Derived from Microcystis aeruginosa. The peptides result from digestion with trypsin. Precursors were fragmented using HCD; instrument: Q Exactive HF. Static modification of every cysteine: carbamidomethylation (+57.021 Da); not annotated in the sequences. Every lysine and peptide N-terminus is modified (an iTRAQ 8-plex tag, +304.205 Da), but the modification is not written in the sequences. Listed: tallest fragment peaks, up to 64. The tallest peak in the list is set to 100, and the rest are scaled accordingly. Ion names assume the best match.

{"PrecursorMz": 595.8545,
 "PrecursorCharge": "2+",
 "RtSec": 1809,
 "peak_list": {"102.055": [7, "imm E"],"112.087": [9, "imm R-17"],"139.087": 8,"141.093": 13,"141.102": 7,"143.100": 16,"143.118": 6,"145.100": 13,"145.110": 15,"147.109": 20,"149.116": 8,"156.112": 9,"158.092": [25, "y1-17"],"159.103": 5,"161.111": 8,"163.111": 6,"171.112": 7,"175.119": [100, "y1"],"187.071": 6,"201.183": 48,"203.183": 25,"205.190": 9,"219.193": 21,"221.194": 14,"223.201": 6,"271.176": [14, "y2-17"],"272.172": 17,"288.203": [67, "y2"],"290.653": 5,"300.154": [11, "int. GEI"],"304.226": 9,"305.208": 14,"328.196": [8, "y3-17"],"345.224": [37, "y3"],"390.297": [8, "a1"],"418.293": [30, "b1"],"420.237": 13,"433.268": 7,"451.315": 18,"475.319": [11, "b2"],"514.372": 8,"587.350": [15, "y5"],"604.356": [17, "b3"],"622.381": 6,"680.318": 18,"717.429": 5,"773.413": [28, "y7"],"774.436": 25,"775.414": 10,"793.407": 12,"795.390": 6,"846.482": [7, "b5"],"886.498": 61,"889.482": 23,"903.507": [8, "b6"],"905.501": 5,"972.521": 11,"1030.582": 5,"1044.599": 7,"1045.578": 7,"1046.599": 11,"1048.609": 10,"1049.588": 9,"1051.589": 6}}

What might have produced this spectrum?
LGEIEGLR, probability 0.99

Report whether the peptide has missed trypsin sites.
No missed cleavages.